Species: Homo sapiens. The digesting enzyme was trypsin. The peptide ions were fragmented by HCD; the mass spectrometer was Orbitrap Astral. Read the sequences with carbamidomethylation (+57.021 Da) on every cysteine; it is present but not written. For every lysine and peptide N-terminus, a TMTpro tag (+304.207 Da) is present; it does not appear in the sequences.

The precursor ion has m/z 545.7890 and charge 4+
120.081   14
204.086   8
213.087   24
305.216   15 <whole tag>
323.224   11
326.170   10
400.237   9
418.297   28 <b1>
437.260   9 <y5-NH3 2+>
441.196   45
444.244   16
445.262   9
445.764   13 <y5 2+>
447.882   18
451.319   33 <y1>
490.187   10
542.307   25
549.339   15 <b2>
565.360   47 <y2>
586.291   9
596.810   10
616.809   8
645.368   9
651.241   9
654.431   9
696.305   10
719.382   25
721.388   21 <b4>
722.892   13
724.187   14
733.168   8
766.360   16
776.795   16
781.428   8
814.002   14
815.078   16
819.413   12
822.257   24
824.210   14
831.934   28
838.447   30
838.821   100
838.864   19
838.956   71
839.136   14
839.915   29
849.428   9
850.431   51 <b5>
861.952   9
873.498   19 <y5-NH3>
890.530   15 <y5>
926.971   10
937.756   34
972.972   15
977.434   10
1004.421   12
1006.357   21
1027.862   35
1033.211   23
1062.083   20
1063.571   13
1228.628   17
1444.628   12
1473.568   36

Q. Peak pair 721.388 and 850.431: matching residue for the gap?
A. For a gap of 129.043, the match is glutamate (E), with residue mass 129.043.

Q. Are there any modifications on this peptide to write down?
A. No modification to report.

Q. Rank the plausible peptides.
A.
#1 LMGDEPDLDPDINK, probability 0.99